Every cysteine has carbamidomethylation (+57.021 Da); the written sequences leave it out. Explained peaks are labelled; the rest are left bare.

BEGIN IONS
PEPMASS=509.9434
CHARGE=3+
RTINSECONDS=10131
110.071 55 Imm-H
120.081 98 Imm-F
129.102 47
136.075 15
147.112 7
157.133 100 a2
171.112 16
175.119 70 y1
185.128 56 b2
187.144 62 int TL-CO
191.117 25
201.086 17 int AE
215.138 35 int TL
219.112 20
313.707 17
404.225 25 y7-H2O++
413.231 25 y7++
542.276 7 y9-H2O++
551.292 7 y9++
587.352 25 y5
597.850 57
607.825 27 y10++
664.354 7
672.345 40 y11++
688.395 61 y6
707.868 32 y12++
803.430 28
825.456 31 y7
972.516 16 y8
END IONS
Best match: LAELEFHTLLADR (0.99)
Modifications: none
Calculated monoisotopic mass: 1526.8093 Da
Mass error: -0.6 ppm
Explained intensity: 77%
Bonds covered: 9 of 12
Protein: GntR family transcriptional regulator (PP_0620, Q88Q75)
Position in protein: 151-163
Taxon: Pseudomonas putida
Precursor neutral mass: 1526.808 Da

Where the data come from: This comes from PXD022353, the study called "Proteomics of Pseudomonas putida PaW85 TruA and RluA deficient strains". Species: Pseudomonas putida KT2440. Recorded for this sample: strain: PaW85 (KT2440 isogenic); material: whole cells; genotype: rluA deletion; medium: M9 glucose + casamino acids; time: mid-log phase. Proteins were proteolysed with trypsin. Spectrometer: LTQ Orbitrap XL.